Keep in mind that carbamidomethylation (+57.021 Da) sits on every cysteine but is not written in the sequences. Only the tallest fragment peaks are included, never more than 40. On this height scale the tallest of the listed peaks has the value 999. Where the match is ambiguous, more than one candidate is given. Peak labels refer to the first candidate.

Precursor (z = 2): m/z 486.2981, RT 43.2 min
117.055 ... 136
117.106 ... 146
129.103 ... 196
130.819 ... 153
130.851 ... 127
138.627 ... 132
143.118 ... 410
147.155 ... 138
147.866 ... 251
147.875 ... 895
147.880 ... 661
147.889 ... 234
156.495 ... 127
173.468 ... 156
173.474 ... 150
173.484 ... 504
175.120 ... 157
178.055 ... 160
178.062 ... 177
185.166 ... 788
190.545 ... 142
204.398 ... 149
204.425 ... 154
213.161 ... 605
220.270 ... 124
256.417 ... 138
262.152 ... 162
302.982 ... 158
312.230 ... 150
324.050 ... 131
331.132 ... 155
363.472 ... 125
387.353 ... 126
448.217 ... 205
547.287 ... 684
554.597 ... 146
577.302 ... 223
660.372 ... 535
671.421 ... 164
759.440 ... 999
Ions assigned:
175.120,y1
262.152,y2
448.217,y4
547.287,y5
660.372,y6
759.440,y7
213.161,b2
312.230,b3
185.166,a2
Proposed peptide: LVVLVGESR (99%)
PTMs: none
Elemental formula: C43H78N12O13
Calculated mass: 970.5811 Da
Bonds covered: 6 of 8
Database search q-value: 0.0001
Species: Nitratidesulfovibrio vulgaris
Measured neutral mass: 970.582 Da
Residues whose order the peaks leave open: L1-V2, G6-E7

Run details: Biological source: Nitratidesulfovibrio vulgaris str. Hildenborough. The sample: strain: Hildenborough DSM 644; material: whole cell pellet; treatment: no sulfamethoxazole; dose: 0 µM; medium: hydrogen, acetate, sulfate; time: day 31, late stationary phase; extract: tryptic digest of crude extract. Digested with trypsin. Measured on Orbitrap Fusion (HCD).